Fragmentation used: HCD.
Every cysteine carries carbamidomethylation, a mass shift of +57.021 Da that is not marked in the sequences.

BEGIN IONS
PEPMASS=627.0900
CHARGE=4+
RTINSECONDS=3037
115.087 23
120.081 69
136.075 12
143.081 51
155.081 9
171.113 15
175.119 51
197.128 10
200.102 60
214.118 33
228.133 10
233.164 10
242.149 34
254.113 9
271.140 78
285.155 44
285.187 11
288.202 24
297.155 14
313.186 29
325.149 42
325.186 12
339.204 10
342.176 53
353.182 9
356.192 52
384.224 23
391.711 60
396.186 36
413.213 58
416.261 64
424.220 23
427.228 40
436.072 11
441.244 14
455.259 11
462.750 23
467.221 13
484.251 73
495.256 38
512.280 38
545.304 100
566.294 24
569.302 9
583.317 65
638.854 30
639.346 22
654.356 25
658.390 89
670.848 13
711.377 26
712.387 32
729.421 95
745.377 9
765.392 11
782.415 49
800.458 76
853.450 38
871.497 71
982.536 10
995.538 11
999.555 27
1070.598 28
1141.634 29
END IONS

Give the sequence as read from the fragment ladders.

Precursor m/z 627.0900 at 4+ works out to 2504.331 Da neutral mass.

The y series goes from the C-terminus, and its starting value is water plus a proton (19.018):
y1 175.119: +156.101 = R
y2 288.202: +113.083 = L/I
y3 416.261: +128.059 = Q
y4 545.304: +129.043 = E
y5 658.390: +113.086 = L/I
y6 729.421: +71.031 = A
y7 800.458: +71.037 = A
y8 871.497: +71.039 = A
y9 999.555: +128.058 = Q
y10 1070.598: +71.043 = A
y11 1141.634: +71.036 = A
Subtracting the last y ion from MH+: 1363.70 = a stretch of undetermined residues

b series (read from the N-terminus; start 1.007, a proton):
b2 143.081: +142.074 = a mass that would fit A + A
b3 271.140: +128.059 = Q
b4 342.176: +71.036 = A
b5 413.213: +71.037 = A
b6 484.251: +71.038 = A
b7 583.317: +99.066 = V
b8 711.377: +128.060 = Q
b9 782.415: +71.038 = A
b10 853.450: +71.035 = A
b12 995.538: +142.088 = a mass that would fit A + A

From b 995.538, y 1141.634 and the neutral mass: 369.17 = a stretch of undetermined residues

Partial sequence: <gap 142.074>QAAAVQAA<gap 142.088><gap 369.17>AAQAAALEQLR. Any L could be I.

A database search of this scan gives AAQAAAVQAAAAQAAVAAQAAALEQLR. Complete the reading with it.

142.074 = AA (calculated 142.074)
142.088 = AA (calculated 142.074)
369.17 = QAAV (calculated 369.201)
The whole peptide comes to 2504.346 Da, against 2504.331 measured.

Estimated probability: 0.99
Fragment matches: y4 545.304, y6 729.421, y5 658.390, b3 271.140, y7 800.458, b6 484.251, y8 871.497, b7 583.317, y3 416.261, int. AQ 200.102, b5 413.213, b4 342.176, b2 143.081, y1 175.119, b9 782.415, int. AAAA 285.155, b4-NH3 325.149, b10 853.450, b5-NH3 396.186, int. QL 242.149, int. AAA 214.118, int. AAAV 313.186, y11 1141.634, y10 1070.598, y9 999.555, b8 711.377, y2 288.202, b7-NH3 566.294, a2 115.087, int. AV 171.113, b6-NH3 467.221, b9-NH3 765.392, b12 995.538, int. VQ 228.133, y9-NH3 982.536, b3-NH3 254.113